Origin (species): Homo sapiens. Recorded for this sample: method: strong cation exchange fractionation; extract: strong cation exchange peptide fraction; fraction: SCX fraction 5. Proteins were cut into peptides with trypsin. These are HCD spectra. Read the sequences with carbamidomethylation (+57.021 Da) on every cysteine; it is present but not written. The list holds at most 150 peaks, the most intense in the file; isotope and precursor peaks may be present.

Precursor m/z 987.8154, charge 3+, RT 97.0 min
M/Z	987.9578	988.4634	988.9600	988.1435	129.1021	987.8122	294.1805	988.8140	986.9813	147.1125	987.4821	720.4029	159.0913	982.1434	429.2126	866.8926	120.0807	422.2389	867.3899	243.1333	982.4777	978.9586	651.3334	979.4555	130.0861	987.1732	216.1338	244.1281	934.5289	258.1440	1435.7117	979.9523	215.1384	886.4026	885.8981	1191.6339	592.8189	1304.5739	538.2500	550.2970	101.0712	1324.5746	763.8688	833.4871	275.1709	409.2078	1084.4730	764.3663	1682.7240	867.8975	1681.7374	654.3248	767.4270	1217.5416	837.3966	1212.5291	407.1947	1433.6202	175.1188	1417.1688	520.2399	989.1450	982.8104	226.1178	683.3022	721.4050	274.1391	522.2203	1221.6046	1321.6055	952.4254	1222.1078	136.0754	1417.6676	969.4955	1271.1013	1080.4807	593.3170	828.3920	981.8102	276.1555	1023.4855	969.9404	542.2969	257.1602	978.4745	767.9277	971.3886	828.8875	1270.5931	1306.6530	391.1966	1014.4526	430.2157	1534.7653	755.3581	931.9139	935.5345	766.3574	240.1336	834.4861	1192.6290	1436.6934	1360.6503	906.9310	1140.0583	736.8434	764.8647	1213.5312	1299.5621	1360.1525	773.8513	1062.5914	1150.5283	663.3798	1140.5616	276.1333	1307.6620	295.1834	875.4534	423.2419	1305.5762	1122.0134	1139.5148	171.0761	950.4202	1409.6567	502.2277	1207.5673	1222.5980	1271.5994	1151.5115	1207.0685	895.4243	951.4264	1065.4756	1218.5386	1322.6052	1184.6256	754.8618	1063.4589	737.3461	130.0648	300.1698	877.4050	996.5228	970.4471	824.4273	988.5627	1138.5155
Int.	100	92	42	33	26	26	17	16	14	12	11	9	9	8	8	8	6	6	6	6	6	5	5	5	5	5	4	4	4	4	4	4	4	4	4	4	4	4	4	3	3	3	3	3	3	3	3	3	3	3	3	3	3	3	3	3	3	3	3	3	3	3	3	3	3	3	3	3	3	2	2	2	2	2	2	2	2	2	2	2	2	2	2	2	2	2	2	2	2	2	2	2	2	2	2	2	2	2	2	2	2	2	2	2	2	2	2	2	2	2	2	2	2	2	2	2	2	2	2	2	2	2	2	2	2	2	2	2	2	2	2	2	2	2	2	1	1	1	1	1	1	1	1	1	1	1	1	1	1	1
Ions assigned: 101.07 [Q immonium], 120.08 [F immonium], 129.10 [y1-18], 130.09 [y1-17], 136.08 [Y immonium], 147.11 [y1], 215.14 [int TL], 216.13 [a2], 226.12 [b2-18], 244.13 [b2], 257.16 [y2-18], 258.14 [y2-17], 275.17 [y2], 276.13 [int QF], 391.20 [b3], 422.24 [y3], 423.24 [y3 M+1], 502.23 [b4-18], 520.24 [b4], 550.30 [y4], 663.38 [y5], 683.30 [b5], 720.40 [y6], 721.41 [y6 M+1], 754.86 [b12-18^2], 755.36 [b12-17^2], 763.87 [b12^2], 764.37 [b12^2 M+1], 764.86 [b12^2 M+2], 828.39 [b13^2], 828.89 [b13^2 M+1], 833.49 [y7], 834.49 [y7 M+1], 875.45 [y15^2], 885.90 [b14^2], 886.40 [b14^2 M+1], 934.53 [y8], 935.53 [y8 M+1], 950.42 [b15^2], 971.39 [b7], 981.81 [prec-18^3], 982.14 [prec-17^3], 982.48 [prec-17^3 M+1], 982.81 [prec-17^3 M+2], 987.81 [prec^3], 988.14 [prec^3 M+1], 1014.45 [b16^2], 1062.59 [y9], 1084.47 [b8], 1140.06 [y19^2], 1140.56 [y19^2 M+1], 1191.63 [y10], 1192.63 [y10 M+1], 1212.53 [b9], 1213.53 [b9 M+1], 1221.60 [y20^2], 1222.11 [y20^2 M+1], 1270.59 [b21^2], 1271.10 [b21^2 M+1], 1271.60 [b21^2 M+2], 1299.56 [b10], 1306.65 [y11], 1307.66 [y11 M+1], 1409.66 [b11-18], 1417.17 [y23^2], 1417.67 [y23^2 M+1], 1435.71 [y12], 1534.77 [y13]
Peptide call: KDFEYCQLQSKVEDEQTLGLQFQK
Confidence in the match: 99%
Alternative assignments: -
Chemical formula: C130H201N33O44S
Monoisotopic mass: 2960.4226 Da
Precursor mass error: +0.6 ppm
Bonds covered: 22 of 23
Protein: Myosin-3 (MYH3, P11055)
Location: 1084-1107
Protein's organism: Homo sapiens
Measured neutral mass: 2960.424 Da
Order not shown by the fragments: C6-Q7